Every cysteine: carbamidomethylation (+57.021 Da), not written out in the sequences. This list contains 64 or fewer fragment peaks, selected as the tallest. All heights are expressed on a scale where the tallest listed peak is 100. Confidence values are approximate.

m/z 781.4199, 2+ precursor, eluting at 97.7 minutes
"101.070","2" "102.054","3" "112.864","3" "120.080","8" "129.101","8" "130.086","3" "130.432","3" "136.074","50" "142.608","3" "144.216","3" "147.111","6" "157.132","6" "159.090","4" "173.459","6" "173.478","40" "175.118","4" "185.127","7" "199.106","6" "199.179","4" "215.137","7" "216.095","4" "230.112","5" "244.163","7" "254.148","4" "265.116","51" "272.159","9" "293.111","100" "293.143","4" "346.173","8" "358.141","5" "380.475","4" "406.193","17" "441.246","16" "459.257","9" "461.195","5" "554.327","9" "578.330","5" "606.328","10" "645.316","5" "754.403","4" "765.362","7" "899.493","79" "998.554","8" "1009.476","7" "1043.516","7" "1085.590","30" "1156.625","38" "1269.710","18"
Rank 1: YEIASVPTFLFFK, probability 99%
Modifications: none
Monoisotopic mass: 1560.8228 Da
Mass error: +1.6 ppm
Matched intensity: 76%
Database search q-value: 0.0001
Residues whose order the peaks leave open: Y1-E2, P7-F9
What each peak is:
immonium E: 102.054
immonium F: 120.080
y1-H2O: 129.101
y1-NH3: 130.086
immonium Y: 136.074
y1: 147.111
internal-IA-CO: 157.132
internal-IA: 185.127
internal-PT: 199.106
internal-IAS-H2O: 254.148
a2: 265.116
internal-IAS: 272.159
b2: 293.111
internal-PTF: 346.173
b3: 406.193
y3: 441.246
internal-PTFL: 459.257
y4: 554.327
b6-H2O: 645.316
y7: 899.493
y8: 998.554
y9: 1085.590
y10: 1156.625
y11: 1269.710

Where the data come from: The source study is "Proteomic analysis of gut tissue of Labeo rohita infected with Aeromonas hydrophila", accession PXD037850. The sample material stems from Labeo rohita. The protein sample was treated with trypsin for digestion. Measured on Orbitrap Fusion (HCD).